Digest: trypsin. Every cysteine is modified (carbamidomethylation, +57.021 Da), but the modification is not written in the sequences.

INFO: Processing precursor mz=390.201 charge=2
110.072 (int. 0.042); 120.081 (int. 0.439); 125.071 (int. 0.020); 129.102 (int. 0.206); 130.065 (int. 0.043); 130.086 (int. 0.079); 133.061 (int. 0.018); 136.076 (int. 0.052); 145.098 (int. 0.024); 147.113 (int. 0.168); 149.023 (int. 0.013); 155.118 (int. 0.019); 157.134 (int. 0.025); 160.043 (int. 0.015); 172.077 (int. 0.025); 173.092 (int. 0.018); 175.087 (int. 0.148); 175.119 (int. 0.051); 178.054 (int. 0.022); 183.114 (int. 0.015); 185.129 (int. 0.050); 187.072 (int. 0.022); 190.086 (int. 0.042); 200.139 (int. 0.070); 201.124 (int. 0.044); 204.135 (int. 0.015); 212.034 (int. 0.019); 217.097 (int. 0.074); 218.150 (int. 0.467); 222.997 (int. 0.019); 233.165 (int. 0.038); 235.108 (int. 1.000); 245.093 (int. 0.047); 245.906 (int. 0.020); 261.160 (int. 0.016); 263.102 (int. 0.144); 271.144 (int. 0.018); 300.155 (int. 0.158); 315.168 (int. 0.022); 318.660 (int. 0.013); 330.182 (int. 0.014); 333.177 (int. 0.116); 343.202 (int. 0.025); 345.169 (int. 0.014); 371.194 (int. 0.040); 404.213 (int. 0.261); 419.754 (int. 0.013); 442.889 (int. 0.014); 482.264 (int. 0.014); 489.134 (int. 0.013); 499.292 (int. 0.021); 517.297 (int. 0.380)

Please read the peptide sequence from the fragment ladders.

With a charge of 2+, the precursor at m/z 390.201 amounts to 778.387 Da as a neutral molecule.

y series, read from the C-terminus, starting from water plus a proton (19.018):
y1 147.113: +128.095 = K
y2 218.150: +71.037 = A
y3 333.177: +115.027 = D
y4 404.213: +71.036 = A
y5 517.297: +113.084 = L/I
Between the last y ion and the whole peptide (MH+): 262.10 = a gap, perhaps D + F, or M + M

The steps fix [262.10 Da]LADAK, where a mass stands for residues that they leave open. Any L could be I.

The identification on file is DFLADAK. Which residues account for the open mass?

Gap 262.10 -> DF (262.095)
The peptide's calculated mass is 778.386 Da.

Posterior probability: 99%
Peak annotations: 147.113 -> y1 | 218.150 -> y2 | 333.177 -> y3 | 404.213 -> y4 | 517.297 -> y5 | 263.102 -> b2 | 129.102 -> y1-H2O | 130.086 -> y1-NH3 | 200.139 -> y2-H2O | 201.124 -> y2-NH3 | 315.168 -> y3-H2O | 499.292 -> y5-H2O | 245.093 -> b2-H2O | 235.108 -> a2 | 157.134 -> int. LA-CO | 185.129 -> int. LA | 187.072 -> int. AD | 233.165 -> int. FL-CO | 261.160 -> int. FL | 300.155 -> int. LAD | 371.194 -> int. LADA | 120.081 -> imm(F)